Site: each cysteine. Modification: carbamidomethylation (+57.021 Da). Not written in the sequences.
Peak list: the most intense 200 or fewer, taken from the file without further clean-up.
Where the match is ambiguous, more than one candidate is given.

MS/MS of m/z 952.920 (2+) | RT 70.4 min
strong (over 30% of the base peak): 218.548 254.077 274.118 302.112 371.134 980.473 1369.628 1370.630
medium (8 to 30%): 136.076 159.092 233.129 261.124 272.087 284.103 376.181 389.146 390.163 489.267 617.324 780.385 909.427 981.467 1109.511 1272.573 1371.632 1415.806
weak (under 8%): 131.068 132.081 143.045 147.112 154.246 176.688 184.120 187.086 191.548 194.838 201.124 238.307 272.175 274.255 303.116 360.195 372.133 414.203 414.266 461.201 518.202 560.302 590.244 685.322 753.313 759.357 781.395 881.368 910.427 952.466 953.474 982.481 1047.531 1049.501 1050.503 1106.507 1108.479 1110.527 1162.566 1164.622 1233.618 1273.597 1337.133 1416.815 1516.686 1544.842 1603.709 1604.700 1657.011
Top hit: DWSFPYEAEYGALGGDK (firm, 99%)
Chemical formula: C88H117N19O29 | Backbone bonds with an ion: 13 of 16 | Species: Drosophila melanogaster | Observed mass: 1903.825 Da | Residues whose order the peaks leave open: D1-W2, G14-D16
Fragment assignments: 1369.628 y13 | 1370.630 y13 isotope | 371.134 b3-H2O | 274.118 a2 | 302.112 b2 | 980.473 y10 | 780.385 y8 | 617.324 y7 | 389.146 b3 | 1109.511 y11 | 376.181 y4 | 261.124 int PY | 1272.573 y12 | 233.129 int PY-CO | 390.163 int PYE | 489.267 y5 | 159.092 Imm-W | 909.427 y9 | 1371.632 y13 2nd isotope | 284.103 b2-H2O | 136.076 Imm-Y | 1603.709 y15 | 685.322 y13^2 | 1516.686 y14 | 590.244 int PYEAE | 518.202 b4-H2O | 1604.700 y15 isotope | 910.427 y9 isotope | 147.112 y1 | 560.302 y6 | 461.201 int PYEA | 781.395 y8 isotope | 303.116 b2 isotope

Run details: The sample originates from Drosophila melanogaster. Peptides were produced with trypsin as the protease. Spectra were recorded on Q Exactive HF using HCD fragmentation.